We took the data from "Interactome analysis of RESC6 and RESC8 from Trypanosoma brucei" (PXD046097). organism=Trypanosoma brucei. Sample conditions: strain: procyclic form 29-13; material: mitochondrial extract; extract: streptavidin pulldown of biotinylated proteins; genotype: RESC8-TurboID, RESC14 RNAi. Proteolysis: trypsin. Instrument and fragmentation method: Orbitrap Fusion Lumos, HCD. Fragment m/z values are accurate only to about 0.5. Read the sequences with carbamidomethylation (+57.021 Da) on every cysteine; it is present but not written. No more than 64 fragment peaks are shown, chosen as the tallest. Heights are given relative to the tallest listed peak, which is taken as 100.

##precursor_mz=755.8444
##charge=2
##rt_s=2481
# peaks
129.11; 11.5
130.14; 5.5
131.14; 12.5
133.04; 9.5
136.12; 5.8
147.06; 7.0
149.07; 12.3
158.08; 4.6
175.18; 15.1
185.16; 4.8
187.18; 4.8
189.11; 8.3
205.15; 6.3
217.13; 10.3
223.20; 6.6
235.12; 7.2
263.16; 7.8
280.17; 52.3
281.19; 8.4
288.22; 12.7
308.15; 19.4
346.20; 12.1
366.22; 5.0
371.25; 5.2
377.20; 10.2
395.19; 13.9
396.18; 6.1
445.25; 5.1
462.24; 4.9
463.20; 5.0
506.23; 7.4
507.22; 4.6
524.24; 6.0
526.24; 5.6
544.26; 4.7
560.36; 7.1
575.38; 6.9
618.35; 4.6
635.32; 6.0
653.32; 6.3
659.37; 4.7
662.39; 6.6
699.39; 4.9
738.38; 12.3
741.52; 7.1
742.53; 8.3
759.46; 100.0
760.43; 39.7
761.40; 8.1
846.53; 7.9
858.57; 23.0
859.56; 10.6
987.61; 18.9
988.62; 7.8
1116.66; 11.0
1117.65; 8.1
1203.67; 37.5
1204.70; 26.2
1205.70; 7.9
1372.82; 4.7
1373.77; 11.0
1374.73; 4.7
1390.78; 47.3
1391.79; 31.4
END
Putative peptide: CFSEEVPSGTELR, 90%
Modified residues: only the fixed ones | Molecular formula: C63H99N17O24S | Monoisotopic mass: 1509.6770 Da | Bond coverage: 9 of 12 | Protein match: Cytosolic coat protein, putative (Tb09.244.2760, Q38CZ1) | Residues: 42-54 | Taxon: Trypanosoma brucei | Order not shown by the fragments: C1-F2, G9-E11
Identified fragments: a1 = 133.04, y1-NH3 = 158.08, y1 = 175.18, a2 = 280.17, y2 = 288.22, b2 = 308.15, y7-H2O++ = 371.25, b3-H2O = 377.20, b3 = 395.19, b4-H2O = 506.23, b4 = 524.24, y5 = 575.38, b5-H2O = 635.32, b5 = 653.32, y6 = 662.39, y7-H2O = 741.52, y7 = 759.46, y7 iso1 = 760.43, y8 = 858.57, y8 iso1 = 859.56, y9 = 987.61, y9 iso1 = 988.62, y10 = 1116.66, y10 iso1 = 1117.65, y11 = 1203.67, y11 iso1 = 1204.70